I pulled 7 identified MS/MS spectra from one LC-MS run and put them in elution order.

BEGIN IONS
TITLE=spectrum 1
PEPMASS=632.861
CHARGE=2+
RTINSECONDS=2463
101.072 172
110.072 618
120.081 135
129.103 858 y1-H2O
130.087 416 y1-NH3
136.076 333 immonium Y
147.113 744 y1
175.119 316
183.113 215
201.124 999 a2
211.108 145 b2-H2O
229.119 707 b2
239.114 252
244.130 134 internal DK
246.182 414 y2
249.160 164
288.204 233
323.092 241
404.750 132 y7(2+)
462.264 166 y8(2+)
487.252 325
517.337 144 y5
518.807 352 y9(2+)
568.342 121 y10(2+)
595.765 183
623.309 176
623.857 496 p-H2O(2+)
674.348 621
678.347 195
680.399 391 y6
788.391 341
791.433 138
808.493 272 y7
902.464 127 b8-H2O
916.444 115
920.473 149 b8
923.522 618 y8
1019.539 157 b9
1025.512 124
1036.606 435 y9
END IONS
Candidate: EVIDKYTAVVK, 99%
Chemical formula: C58H97N13O18

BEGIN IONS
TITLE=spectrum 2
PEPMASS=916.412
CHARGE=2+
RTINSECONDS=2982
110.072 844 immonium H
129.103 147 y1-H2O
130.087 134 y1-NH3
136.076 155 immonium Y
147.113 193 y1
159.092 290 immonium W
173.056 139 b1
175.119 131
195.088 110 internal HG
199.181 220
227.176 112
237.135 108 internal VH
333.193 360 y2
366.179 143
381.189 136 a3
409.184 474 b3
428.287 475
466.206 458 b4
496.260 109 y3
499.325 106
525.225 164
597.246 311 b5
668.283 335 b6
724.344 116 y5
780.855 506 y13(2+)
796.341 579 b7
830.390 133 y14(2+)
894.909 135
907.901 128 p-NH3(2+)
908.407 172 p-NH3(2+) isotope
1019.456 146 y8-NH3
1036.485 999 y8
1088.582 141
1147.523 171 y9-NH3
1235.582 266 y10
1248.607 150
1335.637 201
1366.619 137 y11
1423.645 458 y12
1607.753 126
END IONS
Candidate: [Carbamyl]-EVHGMAQPSQNNYWK, 99%
Chemical formula: C79H114N24O25S

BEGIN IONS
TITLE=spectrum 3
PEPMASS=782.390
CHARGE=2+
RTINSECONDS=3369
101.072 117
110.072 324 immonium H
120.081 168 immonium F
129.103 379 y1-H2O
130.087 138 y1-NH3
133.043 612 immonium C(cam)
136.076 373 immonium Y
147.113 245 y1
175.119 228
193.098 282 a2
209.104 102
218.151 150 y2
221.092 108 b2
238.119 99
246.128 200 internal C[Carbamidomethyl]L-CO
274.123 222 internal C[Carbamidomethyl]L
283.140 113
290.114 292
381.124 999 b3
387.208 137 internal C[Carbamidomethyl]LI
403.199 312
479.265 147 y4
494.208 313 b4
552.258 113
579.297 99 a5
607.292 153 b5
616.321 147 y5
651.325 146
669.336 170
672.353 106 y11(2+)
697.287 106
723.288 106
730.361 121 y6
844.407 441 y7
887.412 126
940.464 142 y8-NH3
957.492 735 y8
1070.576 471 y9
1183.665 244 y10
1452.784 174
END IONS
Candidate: GYC[Carbamidomethyl]LIINNHNFAK, 99%
Chemical formula: C70H106N20O19S

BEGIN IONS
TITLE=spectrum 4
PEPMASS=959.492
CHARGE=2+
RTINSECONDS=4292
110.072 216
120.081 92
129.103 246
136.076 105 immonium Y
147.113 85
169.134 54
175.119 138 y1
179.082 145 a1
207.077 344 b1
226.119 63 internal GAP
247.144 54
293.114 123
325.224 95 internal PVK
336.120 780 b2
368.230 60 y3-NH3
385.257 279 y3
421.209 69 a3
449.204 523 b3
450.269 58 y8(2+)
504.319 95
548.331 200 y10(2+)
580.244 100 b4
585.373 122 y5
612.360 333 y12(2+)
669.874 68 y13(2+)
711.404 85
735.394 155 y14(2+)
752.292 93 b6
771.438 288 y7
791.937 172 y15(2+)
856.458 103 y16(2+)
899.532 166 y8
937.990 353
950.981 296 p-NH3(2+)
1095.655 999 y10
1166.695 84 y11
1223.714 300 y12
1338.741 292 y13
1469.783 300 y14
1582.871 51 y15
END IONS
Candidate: [Carbamyl]-YEIMDGAPVKGESIPIR, 99%
Chemical formula: C84H136N22O27S

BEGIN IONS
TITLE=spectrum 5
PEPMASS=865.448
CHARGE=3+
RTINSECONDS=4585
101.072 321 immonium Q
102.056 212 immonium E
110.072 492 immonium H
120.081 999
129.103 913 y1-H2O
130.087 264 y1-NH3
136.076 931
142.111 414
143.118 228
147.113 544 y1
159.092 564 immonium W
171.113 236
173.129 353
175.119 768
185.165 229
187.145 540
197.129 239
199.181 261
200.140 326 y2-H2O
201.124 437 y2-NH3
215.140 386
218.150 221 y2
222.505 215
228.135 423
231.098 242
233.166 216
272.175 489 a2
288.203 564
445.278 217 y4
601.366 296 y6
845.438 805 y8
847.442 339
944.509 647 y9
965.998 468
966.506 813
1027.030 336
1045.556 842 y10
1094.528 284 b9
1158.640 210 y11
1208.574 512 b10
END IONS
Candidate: WIQEHLTDANLNLTVDEGVQVAK via the M+1 peak, 90%
Chemical formula: C114H181N31O38

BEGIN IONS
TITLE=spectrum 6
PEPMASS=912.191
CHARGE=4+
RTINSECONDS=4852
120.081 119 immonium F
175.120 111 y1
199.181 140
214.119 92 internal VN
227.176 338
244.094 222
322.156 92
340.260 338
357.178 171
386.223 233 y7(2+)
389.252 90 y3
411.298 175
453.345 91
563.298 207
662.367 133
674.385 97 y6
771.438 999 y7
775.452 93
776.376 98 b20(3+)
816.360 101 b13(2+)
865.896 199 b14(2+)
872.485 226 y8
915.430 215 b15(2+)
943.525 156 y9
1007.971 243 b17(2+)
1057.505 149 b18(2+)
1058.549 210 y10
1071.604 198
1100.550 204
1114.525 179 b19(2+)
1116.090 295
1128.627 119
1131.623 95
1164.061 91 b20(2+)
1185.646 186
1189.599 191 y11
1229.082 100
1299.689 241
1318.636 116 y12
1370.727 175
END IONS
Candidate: KNHEEEMKEFSNQVVGQVNVEMDATPGIDLTR via the M+1 peak, 90%
Chemical formula: C153H246N44O55S2
Probably mixed in: LIILANGGPQALVQIM[Oxidation]R, 2+, precursor 912.03. Ions: b2 227.176, y2 322.156, b3 340.260, b4 453.345, y4 563.298, y5 662.367, y6 775.452, y9 1071.604, y10 1128.627, y11 1185.646, y12 1299.689, y13 1370.727

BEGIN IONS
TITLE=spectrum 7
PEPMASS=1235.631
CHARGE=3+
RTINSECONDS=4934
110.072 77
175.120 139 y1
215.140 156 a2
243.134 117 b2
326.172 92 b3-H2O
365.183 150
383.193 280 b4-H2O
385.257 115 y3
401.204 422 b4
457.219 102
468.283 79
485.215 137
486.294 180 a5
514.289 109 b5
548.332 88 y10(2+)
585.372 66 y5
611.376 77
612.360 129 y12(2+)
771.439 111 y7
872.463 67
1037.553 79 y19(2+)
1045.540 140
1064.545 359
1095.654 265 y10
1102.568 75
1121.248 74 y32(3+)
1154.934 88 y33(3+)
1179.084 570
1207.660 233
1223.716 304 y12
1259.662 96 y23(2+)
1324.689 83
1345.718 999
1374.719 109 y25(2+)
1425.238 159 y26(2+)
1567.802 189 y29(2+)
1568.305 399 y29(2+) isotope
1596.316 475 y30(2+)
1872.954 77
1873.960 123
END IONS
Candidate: EITGIGPSTTTETETIAKYEIMDGAPVKGESIPIR, 90%
Chemical formula: C161H266N40O57S

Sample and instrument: Derived from Homo sapiens. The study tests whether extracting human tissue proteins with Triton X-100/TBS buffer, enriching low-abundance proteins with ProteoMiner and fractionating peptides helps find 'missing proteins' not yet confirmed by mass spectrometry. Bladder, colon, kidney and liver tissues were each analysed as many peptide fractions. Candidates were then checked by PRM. Sample conditions: material: bladder tissue; method: LC-MS/MS, Q Exactive HF. Peptides were produced with trypsin as the protease. Precursors were fragmented using HCD.